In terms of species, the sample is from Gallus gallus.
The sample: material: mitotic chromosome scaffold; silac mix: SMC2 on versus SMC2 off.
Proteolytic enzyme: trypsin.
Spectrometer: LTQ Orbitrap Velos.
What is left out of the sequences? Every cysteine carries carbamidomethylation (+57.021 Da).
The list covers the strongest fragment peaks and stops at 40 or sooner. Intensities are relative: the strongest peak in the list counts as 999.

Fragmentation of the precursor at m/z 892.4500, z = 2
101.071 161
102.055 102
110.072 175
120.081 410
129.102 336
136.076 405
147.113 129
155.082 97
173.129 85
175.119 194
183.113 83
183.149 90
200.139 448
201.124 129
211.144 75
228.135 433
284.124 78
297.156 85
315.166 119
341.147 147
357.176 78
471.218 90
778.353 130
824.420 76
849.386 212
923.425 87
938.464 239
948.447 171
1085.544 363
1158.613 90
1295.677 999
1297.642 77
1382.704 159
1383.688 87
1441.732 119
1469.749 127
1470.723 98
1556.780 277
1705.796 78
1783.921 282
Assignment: NLSSSPIFNQSSFLSR
Reliability: firm, 99%
Modifications: none
Formula: C78H122N22O26
Precursor error: -2.6 ppm
Bond coverage: 8 of 15
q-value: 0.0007
Protein match: Sad1 and UNC84 domain containing 1 (SUN1, A0A8V0ZH50)
Protein's organism: Gallus gallus
Observed mass: 1782.885 Da
Order not fixed by the main ion series: N1-L2, P6-I7, Q10-S15
Labelled peaks: 101.071 [Imm-Q], 120.081 [Imm-F], 173.129 [LS-CO internal], 175.119 [y1+], 183.113 [LS-H2O internal], 183.149 [PI-CO internal], 200.139 [a2+], 201.124 [LS internal], 211.144 [PI internal], 228.135 [b2+], 297.156 [b3-H2O+], 315.166 [b3+], 471.218 [b5-H2O+], 824.420 [y7+], 938.464 [y8+], 1085.544 [y9+], 1295.677 [y11+], 1382.704 [y12+], 1469.749 [y13+], 1556.780 [y14+]